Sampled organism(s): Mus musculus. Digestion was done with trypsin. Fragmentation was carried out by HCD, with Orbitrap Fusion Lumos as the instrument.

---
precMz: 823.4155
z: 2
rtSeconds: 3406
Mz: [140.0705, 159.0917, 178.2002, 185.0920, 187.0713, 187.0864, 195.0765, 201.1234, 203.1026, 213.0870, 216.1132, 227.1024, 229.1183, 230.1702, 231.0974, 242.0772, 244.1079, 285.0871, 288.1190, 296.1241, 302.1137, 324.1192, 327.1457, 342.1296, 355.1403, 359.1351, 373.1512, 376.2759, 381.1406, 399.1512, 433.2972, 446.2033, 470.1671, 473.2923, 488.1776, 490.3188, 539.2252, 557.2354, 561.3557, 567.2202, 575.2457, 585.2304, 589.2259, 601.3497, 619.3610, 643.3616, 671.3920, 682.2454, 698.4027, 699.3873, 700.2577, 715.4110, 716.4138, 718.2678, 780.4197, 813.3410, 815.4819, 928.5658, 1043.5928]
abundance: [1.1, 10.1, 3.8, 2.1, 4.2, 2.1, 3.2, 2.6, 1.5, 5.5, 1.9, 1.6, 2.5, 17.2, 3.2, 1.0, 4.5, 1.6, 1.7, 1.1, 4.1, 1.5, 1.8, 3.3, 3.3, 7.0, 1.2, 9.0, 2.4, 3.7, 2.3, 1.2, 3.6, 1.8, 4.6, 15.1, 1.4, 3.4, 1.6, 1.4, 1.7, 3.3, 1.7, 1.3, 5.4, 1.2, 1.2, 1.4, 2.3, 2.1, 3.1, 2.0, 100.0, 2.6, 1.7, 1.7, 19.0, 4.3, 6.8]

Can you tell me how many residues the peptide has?
Its length is 12 residues.

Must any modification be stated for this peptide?
Yes. Modification(s): a TMT 6/10/11-plex tag on K12.

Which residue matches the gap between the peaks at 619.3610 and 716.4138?
The observed gap, 97.0528, agrees with the residue mass of proline (P), 97.0528.

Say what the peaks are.
- y1, 376.2759
- y2, 490.3188
- y3, 619.3610
- y4, 716.4138
- y5, 815.4819
- y6, 928.5658
- y7, 1043.5928
- b2, 231.0974
- b6, 718.2678
- y2-NH3, 473.2923
- y3-H2O, 601.3497
- y4-H2O, 698.4027
- y4-NH3, 699.3873
- b2-H2O, 213.0870
- b3-H2O, 342.1296
- b4-H2O, 399.1512
- b5-H2O, 585.2304
- b6-H2O, 700.2577
- b7-H2O, 813.3410
- a2, 203.1026
- EG internal, 187.0713
- DI-CO internal, 201.1234
- GW-CO internal, 216.1132
- PE internal, 227.1024
- DI internal, 229.1183
- GW internal, 244.1079
- TEG internal, 288.1190
- WD internal, 302.1137
- EGW-H2O internal, 355.1403
- GWD internal, 359.1351
- EGW internal, 373.1512
- EGWD internal, 488.1776
- immonium W, 159.0917
- intact tag, 230.1702

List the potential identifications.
{"ETEGWDIVPENK[TMT6plex]": "high"}